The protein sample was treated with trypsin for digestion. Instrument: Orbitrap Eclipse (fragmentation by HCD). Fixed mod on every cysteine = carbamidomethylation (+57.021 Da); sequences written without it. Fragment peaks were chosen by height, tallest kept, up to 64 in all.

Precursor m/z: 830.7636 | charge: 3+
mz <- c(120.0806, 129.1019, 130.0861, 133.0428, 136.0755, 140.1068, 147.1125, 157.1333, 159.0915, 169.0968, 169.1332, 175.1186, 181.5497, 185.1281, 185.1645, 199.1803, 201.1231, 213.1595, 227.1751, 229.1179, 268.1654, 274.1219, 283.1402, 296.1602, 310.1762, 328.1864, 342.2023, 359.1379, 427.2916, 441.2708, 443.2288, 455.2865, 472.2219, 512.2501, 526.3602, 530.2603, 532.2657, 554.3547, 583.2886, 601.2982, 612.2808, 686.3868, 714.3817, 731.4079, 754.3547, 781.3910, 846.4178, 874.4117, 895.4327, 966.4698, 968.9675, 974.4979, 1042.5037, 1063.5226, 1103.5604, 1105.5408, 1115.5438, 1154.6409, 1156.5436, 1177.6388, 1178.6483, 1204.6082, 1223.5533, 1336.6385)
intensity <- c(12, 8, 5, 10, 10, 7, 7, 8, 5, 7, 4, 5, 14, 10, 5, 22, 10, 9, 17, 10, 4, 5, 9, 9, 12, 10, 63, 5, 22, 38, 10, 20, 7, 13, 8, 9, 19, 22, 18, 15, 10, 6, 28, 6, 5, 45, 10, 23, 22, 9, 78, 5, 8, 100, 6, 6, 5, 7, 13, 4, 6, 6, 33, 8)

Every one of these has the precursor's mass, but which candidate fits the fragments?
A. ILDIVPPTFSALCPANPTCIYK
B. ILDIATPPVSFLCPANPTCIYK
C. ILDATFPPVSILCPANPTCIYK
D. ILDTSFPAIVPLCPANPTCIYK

A, namely ILDIVPPTFSALCPANPTCIYK. b and y ions that find a matching peak: 17 for A, 15 for B, 14 for C and 14 for D.

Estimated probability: 0.99
Labelled peaks:
  147.1125 y1
  310.1762 y2
  583.2886 y4
  781.3910 y6
  895.4327 y7
  966.4698 y8
  1063.5226 y9
  532.2657 y9++
  1223.5533 y10
  612.2808 y10++
  1336.6385 y11
  968.9675 y17++
  227.1751 b2
  342.2023 b3
  455.2865 b4
  554.3547 b5
  1154.6409 b11
  129.1019 y1-H2O
  130.0861 y1-NH3
  199.1803 a2
  427.2916 a4
  526.3602 a5
  157.1333 int AL-CO
  169.0968 int PA
  185.1281 int AL
  185.1645 int IV-CO
  201.1231 int LD-CO
  213.1595 int IV
  229.1179 int LD
  274.1219 int LC
  283.1402 int PAN
  296.1602 int PPT
  328.1864 int DIV
  359.1379 int PTC
  441.2708 int LDIV
  443.2288 int PPTF
  472.2219 int PTCI
  530.2603 int PPTFS
  601.2982 int PPTFSA
  120.0806 immonium F
  133.0428 immonium C(cam)
  136.0755 immonium Y